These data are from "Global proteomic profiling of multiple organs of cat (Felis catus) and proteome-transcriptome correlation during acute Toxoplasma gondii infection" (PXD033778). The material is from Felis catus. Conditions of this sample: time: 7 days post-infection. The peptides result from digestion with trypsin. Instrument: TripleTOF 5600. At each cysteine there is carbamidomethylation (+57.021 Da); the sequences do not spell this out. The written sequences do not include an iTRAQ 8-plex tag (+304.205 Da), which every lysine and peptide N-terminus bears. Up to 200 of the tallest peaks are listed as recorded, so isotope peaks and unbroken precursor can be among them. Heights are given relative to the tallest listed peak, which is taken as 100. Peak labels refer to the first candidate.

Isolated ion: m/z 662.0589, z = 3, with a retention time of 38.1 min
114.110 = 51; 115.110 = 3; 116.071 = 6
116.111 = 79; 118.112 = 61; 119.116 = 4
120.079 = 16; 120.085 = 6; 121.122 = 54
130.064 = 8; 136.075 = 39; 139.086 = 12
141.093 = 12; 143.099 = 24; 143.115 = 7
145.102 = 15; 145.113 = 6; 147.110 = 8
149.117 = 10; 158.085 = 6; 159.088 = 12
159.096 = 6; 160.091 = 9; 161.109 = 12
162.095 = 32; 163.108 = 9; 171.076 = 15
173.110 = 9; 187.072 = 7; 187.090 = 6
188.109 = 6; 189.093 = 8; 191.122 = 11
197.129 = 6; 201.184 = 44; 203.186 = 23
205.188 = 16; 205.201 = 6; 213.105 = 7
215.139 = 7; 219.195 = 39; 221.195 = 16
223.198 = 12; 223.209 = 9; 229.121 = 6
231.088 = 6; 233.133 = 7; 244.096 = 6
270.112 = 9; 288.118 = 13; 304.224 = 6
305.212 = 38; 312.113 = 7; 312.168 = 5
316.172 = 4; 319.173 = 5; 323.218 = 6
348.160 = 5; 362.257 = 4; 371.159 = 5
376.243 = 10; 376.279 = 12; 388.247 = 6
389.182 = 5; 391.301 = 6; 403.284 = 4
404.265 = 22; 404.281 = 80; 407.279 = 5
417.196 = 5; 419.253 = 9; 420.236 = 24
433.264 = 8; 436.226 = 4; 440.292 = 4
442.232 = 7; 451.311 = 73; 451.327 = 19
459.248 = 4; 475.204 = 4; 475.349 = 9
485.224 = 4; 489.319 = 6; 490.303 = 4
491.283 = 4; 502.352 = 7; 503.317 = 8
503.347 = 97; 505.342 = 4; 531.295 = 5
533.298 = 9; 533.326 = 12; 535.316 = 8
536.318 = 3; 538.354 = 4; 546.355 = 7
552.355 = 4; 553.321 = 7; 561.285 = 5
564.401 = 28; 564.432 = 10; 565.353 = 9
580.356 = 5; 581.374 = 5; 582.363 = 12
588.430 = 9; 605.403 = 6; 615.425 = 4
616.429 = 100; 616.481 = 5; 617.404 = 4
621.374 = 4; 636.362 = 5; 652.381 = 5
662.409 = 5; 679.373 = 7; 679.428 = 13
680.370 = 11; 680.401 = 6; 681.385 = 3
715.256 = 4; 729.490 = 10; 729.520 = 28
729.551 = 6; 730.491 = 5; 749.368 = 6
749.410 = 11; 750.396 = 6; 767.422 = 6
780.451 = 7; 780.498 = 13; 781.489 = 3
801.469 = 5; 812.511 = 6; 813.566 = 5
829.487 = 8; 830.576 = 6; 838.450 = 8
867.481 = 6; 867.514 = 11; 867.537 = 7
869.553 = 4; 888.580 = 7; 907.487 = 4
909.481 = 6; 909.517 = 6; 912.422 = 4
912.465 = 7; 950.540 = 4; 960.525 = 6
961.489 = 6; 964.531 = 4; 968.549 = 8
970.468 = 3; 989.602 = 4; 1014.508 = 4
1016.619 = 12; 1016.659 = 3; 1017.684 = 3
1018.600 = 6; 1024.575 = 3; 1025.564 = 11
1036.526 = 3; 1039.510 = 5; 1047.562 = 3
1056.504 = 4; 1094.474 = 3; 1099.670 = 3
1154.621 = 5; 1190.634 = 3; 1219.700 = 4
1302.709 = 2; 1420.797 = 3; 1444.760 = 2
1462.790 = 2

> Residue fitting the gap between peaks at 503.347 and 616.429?
Observed difference: 113.082. Matching residue: leucine or isoleucine (L/I). Residue mass: 113.084.

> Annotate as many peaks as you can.
451.311 → y1 +K
564.401 → y2 +L
679.428 → y3 +D
867.514 → y5 +ST
968.549 → y6 +T
1154.621 → y8 +GE
404.281 → b1 +V
503.347 → b2 +V
616.429 → b3 +L
729.520 → b4 +L
830.576 → b5 +T
1016.619 → b7 +GE
1420.797 → b11
950.540 → y6-H2O
1099.670 → b8-H2O
376.279 → a1
475.349 → a2
588.430 → a3
288.118 → internal TGE
417.196 → internal STDL
305.212 → intact tag
114.110 → tag reporter
115.110 → tag reporter
116.111 → tag reporter
118.112 → tag reporter
119.116 → tag reporter
121.122 → tag reporter

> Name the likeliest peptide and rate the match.
VVLLTGETSTDLK [0.99]